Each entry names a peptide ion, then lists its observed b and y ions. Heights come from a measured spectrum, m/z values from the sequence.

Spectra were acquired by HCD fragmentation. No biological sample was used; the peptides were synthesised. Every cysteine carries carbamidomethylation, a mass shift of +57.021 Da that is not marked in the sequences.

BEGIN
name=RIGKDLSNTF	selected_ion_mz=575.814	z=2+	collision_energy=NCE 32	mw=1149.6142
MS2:
166.0863[88.2%] = y1
267.1339[88.2%] = y2
270.1924[12.9%] = b2
327.2139[12.9%] = b3
342.2136[8.6%] = b6²⁺
385.7296[17.2%] = b7²⁺
442.7511[30.1%] = b8²⁺
455.3089[10.8%] = b4
493.2749[52.7%] = b9²⁺
570.3358[100.0%] = b5
683.4199[37.6%] = b6
770.4519[60.2%] = b7
884.4948[93.6%] = b8
END

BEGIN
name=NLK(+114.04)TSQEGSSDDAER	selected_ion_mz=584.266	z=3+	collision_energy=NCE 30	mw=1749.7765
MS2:
175.1190[12.0%] = y1
228.1343[28.0%] = b2
304.1616[7.0%] = y2
329.6796[3.0%] = b5²⁺
346.6459[7.0%] = y6²⁺
375.1987[25.0%] = y3
390.1619[6.0%] = y7²⁺
393.7089[2.0%] = b6²⁺
418.6727[2.0%] = y8²⁺
458.2302[2.0%] = b7²⁺
470.2722[31.0%] = b3
486.7409[1.0%] = b8²⁺
490.2256[39.0%] = y4
547.2233[4.0%] = y10²⁺
571.3198[7.0%] = b4
590.7393[1.0%] = y11²⁺
605.2526[44.0%] = y5
658.3519[4.0%] = b5
692.2845[71.0%] = y6
762.3320[65.0%] = y13²⁺
779.3166[46.0%] = y7
786.4105[9.0%] = b6
818.8741[6.0%] = y14²⁺
836.3381[100.0%] = y8
915.4531[3.0%] = b7
965.3807[39.0%] = y9
972.4745[1.0%] = b8
1093.4392[5.0%] = y10
1180.4713[12.0%] = y11
1281.5189[4.0%] = y12
END

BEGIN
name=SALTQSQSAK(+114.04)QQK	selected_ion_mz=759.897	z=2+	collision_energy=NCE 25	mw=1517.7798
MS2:
147.1128[12.0%] = y1
159.0764[7.0%] = b2
272.1605[29.0%] = b3
275.1714[12.0%] = y2
373.2082[32.0%] = b4
403.2299[29.0%] = y3
501.2667[14.0%] = b5
573.7968[15.0%] = y9²⁺
588.2988[13.0%] = b6
624.3206[72.0%] = y10²⁺
645.3679[23.0%] = y4
680.8626[58.0%] = y11²⁺
686.8444[7.0%] = b12²⁺
716.4050[33.0%] = y5
803.4370[57.0%] = y6
874.4265[6.0%] = b9
931.4955[35.0%] = y7
1018.5276[100.0%] = y8
1116.5643[23.0%] = b10
1146.5862[41.0%] = y9
1244.6229[10.0%] = b11
1247.6339[28.0%] = y10
1372.6815[7.0%] = b12
END

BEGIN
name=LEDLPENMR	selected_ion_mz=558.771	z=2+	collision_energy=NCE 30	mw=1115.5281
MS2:
175.1190[2.0%] = y1
243.1339[24.0%] = b2
323.6525[8.0%] = y5²⁺
358.1609[53.0%] = b3
380.1945[1.0%] = y6²⁺
420.2024[4.0%] = y3
471.2449[3.0%] = b4
549.2449[4.0%] = y4
646.2977[100.0%] = y5
759.3818[20.0%] = y6
874.4088[54.0%] = y7
1003.4513[12.0%] = y8
END